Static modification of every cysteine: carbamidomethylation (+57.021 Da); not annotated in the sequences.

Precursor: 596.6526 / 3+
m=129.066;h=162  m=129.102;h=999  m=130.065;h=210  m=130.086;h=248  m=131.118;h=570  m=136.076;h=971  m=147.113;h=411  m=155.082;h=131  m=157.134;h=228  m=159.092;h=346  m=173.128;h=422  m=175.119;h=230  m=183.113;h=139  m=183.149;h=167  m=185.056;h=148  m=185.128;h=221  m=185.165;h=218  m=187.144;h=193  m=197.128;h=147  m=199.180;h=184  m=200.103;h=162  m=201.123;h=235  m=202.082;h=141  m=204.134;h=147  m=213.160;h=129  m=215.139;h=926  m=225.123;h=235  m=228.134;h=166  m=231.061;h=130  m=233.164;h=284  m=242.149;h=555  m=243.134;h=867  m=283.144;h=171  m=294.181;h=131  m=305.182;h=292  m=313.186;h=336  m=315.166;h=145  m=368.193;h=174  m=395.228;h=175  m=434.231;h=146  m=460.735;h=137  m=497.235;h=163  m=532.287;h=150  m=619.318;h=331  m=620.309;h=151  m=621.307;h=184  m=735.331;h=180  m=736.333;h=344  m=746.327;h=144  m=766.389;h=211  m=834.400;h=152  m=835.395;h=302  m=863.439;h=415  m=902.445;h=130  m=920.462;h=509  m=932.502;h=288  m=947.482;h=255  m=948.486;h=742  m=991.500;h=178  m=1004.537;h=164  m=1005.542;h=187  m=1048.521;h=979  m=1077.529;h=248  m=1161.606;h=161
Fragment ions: y1 (147.113) | y2 (294.181) | y3 (395.228) | y4 (532.287) | y5 (619.318) | y6 (766.389) | y7 (863.439) | y8 (920.462) | y8++ (460.735) | y9 (991.500) | y10 (1048.521) | y11 (1161.606) | b2 (242.149) | b3 (313.186) | y1-H2O (129.102) | y1-NH3 (130.086) | y8-H2O (902.445) | b2-NH3 (225.123) | b11-NH3 (1005.542) | int LNS (315.166)
Rank 1: IQALNSLGAGPFSHTFK - 0.99
Mods: none
Chemical formula: C82H126N22O23
Matched intensity: 36%
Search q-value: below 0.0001
Observed mass: 1786.936 Da
Residues whose order the peaks leave open: I1-Q2, L4-S6

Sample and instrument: The sample derives from Dicentrarchus labrax. Protein cleavage by trypsin. The instrument in this experiment was Q Exactive.